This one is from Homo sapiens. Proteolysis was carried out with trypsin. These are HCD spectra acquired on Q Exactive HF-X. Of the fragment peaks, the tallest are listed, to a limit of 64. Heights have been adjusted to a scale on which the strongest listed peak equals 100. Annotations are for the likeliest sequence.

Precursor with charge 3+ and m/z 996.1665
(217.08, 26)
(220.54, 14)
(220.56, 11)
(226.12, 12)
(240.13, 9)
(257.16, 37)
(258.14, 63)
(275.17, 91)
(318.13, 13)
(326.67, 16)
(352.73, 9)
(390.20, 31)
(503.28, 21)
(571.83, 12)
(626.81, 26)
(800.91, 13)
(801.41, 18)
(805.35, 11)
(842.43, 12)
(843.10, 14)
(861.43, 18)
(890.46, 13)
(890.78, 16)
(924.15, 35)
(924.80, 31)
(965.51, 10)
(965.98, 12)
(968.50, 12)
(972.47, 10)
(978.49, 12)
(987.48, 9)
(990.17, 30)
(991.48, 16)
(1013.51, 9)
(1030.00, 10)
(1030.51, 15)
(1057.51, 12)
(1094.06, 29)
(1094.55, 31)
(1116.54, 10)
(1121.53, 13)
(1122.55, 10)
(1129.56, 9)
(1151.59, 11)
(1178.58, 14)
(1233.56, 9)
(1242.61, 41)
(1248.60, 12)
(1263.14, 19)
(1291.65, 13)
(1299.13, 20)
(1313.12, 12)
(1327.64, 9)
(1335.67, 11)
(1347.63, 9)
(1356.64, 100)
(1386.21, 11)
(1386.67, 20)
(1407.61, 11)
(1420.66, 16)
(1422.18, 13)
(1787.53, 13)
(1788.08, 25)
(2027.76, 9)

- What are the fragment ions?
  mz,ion
275.17,y2
390.20,y3
503.28,y4
571.83,y9++
800.91,y13++
965.51,y16++
1030.00,y17++
1094.06,y18++
1263.14,y21++
1291.65,y22++
217.08,b2
318.13,b3
1057.51,b10
1386.67,b13
1121.53,b20++
1242.61,b22++
1299.13,b23++
1356.64,b24++
1420.66,b25++
257.16,y2-H2O
258.14,y2-NH3
1347.63,b24-H2O++
990.17,precursor-H2O+++
226.12,int PQ
801.41,y13++ isotope

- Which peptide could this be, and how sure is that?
  SETSGPQIKELTDEEAERLQLEIDQK (very strong, 99%)

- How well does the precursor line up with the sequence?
  The expected m/z is 996.1666, making the error -0.1 ppm.

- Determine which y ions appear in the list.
  y2, y3, y4, y9, y13, y16, y17, y18, y21 and y22.